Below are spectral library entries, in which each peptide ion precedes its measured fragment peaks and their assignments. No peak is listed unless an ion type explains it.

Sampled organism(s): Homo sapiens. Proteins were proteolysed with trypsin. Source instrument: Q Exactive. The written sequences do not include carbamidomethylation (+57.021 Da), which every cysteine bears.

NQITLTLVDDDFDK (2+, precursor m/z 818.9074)
120.080	41 (Imm-F)
129.102	29 (y1-H2O)
130.086	12 (y1-NH3)
147.113	9 (y1)
226.081	46 (b2-NH3)
243.108	100 (b2)
262.139	12 (y2)
339.167	8 (b3-NH3)
356.190	27 (b3)
409.206	8 (y3)
524.230	9 (y4)
639.256	11 (y5)
853.347	9 (y7)
1067.493	11 (y9)
Estimated confidence: 99%